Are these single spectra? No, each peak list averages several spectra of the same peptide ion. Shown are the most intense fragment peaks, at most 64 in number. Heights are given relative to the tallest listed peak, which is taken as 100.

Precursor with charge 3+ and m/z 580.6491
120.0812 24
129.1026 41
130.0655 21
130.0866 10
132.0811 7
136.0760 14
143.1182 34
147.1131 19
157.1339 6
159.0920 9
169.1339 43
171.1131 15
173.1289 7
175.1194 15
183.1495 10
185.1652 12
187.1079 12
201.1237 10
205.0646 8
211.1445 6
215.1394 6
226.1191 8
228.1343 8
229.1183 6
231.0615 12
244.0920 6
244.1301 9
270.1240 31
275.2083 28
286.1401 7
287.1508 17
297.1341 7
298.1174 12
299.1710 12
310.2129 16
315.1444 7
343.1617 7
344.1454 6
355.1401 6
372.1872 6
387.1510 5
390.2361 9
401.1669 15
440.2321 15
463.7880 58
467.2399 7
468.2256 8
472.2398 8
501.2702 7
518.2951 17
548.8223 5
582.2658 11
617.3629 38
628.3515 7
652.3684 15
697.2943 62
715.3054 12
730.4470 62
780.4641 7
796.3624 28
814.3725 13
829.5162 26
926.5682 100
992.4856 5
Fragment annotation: y1-18 = 129.10, y1-17 = 130.09, GI-28 internal = 143.12, y1 = 147.11, immonium W = 159.09, GI internal = 171.11, y3-17(2+) = 187.11, ID-28 internal = 201.12, VQ internal = 228.13, ID internal = 229.12, DD internal = 231.06, QD internal = 244.09, DK internal = 244.13, y2 = 275.21, GID internal = 286.14, a2 = 287.15, b2-18 = 297.13, b2-17 = 298.12, PVI internal = 310.21, b2 = 315.14, VQD internal = 343.16, IDD internal = 344.15, b3-17 = 355.14, QDK internal = 372.19, y3 = 390.24, GIDD internal = 401.17, y8(2+) = 463.79, b4-18 = 467.24, b4-17 = 468.23, y4-17 = 501.27, y4 = 518.30, b5-18 = 582.27, y5 = 617.36, y11(2+) = 628.35, PVIVQD internal = 652.37, b6-18 = 697.29, b6 = 715.31, y6 = 730.45, b7-18 = 796.36, b7 = 814.37, y7 = 829.52, y8 = 926.57, b9-18 = 992.49
Assignment: QWGIDDVPVIVQDKK
Confidence: 0.99
Molecular formula: C79H126N20O24; Matched intensity: 75%; From protein: Multicopper oxidase CueO (cueO, P36649); Position in protein: 175-189; Organism: Escherichia coli; Order taken from the database: Q1-W2, G3-I4

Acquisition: The origin of the sample is Escherichia coli. Fragmentation method: HCD.